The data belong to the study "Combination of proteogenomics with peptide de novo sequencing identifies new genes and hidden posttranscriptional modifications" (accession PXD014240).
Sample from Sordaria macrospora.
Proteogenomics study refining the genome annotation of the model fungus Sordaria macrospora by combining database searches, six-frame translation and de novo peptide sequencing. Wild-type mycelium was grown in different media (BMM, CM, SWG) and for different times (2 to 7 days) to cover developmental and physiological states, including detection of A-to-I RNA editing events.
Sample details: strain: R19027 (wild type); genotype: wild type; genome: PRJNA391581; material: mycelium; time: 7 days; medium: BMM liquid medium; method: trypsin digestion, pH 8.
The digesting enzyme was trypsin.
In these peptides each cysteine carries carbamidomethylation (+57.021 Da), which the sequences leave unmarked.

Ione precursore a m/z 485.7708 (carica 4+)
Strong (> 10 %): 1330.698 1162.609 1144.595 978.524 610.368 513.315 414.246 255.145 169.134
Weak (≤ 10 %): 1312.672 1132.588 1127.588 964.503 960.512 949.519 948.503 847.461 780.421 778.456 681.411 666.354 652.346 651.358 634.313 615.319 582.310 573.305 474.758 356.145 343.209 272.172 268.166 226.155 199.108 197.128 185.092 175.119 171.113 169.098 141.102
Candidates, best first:
#1 KPEEPKAPTPSPAPVAAPR, secure
Monoisotopic mass: 1939.0527 Da | Intensity explained: 86% | Bonds covered: 10 of 18 | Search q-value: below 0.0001 | From protein: Uncharacterized protein (SMACR_01977, A0A8S8ZPR4) | Position in protein: 285-303 | Taxon: Sordaria macrospora | Observed mass: 1939.054 Da | Residues whose order the peaks leave open: K1-P2, E3-A7, P8-T9, P10-S11, P12-A13
What each peak is: b3-H2O++ 169.098, internal PV-CO 169.134, internal VA 171.113, y1 175.119, internal PS 185.092, internal PV 197.128, internal PT 199.108, b2 226.155, y2-NH3 255.145, internal APV 268.166, y2 272.172, y3 343.209, internal PEE 356.145, y4 414.246, y5 513.315, y6 610.368, y8 778.456, b7 780.421, b9-H2O 960.512, b9 978.524, b11-H2O 1144.595, b11 1162.609, b13 1330.698